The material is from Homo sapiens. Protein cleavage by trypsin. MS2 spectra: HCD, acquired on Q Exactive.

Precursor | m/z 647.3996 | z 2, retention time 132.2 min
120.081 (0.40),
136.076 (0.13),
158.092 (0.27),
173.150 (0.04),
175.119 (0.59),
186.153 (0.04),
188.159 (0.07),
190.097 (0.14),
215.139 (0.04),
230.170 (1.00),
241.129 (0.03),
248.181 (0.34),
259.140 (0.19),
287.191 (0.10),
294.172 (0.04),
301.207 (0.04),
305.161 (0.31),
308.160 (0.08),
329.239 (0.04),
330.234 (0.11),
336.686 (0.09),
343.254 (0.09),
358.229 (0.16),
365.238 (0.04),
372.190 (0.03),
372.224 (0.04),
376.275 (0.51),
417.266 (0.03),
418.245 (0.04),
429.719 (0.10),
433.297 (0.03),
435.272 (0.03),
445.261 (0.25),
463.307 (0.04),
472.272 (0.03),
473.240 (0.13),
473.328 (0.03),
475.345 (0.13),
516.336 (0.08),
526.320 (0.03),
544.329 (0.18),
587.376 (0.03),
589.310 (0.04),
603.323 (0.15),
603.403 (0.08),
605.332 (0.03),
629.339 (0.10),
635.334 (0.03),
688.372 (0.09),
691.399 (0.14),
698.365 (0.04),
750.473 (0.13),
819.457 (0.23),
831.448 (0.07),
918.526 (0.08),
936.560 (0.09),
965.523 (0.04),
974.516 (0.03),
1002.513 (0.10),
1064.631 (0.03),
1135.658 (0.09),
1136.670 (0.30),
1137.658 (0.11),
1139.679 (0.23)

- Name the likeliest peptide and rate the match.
  [TMT6plex]-GASVFQVK[TMT6plex] - very high, 99%

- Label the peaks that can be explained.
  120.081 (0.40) immonium F,
136.076 (0.13) n/a,
158.092 (0.27) n/a,
173.150 (0.04) n/a,
175.119 (0.59) n/a,
186.153 (0.04) n/a,
188.159 (0.07) n/a,
190.097 (0.14) n/a,
215.139 (0.04) n/a,
230.170 (1.00) cleaved tag,
241.129 (0.03) n/a,
248.181 (0.34) n/a,
259.140 (0.19) n/a,
287.191 (0.10) b1,
294.172 (0.04) n/a,
301.207 (0.04) n/a,
305.161 (0.31) n/a,
308.160 (0.08) n/a,
329.239 (0.04) n/a,
330.234 (0.11) a2,
336.686 (0.09) n/a,
343.254 (0.09) n/a,
358.229 (0.16) b2,
365.238 (0.04) n/a,
372.190 (0.03) n/a,
372.224 (0.04) n/a,
376.275 (0.51) y1,
417.266 (0.03) a3,
418.245 (0.04) n/a,
429.719 (0.10) n/a,
433.297 (0.03) n/a,
435.272 (0.03) n/a,
445.261 (0.25) b3,
463.307 (0.04) n/a,
472.272 (0.03) n/a,
473.240 (0.13) n/a,
473.328 (0.03) n/a,
475.345 (0.13) y2,
516.336 (0.08) a4,
526.320 (0.03) b4-H2O,
544.329 (0.18) b4,
587.376 (0.03) n/a,
589.310 (0.04) n/a,
603.323 (0.15) n/a,
603.403 (0.08) y3,
605.332 (0.03) n/a,
629.339 (0.10) n/a,
635.334 (0.03) n/a,
688.372 (0.09) n/a,
691.399 (0.14) b5,
698.365 (0.04) n/a,
750.473 (0.13) y4,
819.457 (0.23) b6,
831.448 (0.07) n/a,
918.526 (0.08) b7,
936.560 (0.09) n/a,
965.523 (0.04) n/a,
974.516 (0.03) n/a,
1002.513 (0.10) n/a,
1064.631 (0.03) n/a,
1135.658 (0.09) n/a,
1136.670 (0.30) n/a,
1137.658 (0.11) n/a,
1139.679 (0.23) n/a

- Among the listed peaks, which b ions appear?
  b1, b2, b3, b4, b5, b6 and b7.